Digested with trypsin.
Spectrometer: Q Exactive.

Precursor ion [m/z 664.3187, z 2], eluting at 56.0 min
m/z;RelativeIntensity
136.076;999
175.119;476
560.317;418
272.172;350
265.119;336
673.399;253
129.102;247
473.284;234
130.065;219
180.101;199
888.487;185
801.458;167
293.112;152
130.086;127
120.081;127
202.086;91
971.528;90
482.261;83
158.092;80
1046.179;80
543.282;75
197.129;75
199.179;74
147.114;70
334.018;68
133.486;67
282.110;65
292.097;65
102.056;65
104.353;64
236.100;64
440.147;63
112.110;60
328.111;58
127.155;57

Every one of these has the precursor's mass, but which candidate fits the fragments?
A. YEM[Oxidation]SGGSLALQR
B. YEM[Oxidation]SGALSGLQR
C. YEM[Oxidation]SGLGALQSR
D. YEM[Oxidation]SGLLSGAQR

B
Count of matched b and y ions: 5 for A, 8 for B, 5 for C and 5 for D.

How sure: 99%
Identified fragments: 175.119 [y1 +R], 473.284 [y4 +GLQ], 560.317 [y5 +S], 673.399 [y6 +L], 801.458 [y8 +GA], 888.487 [y9 +S], 293.112 [b2 +YE], 440.147 [b3 +M[Oxidation]], 158.092 [y1-NH3], 543.282 [y5-NH3], 971.528 [y10-CH4SO], 265.119 [a2], 292.097 [internal M[Oxidation]SG], 102.056 [immonium E], 136.076 [immonium Y]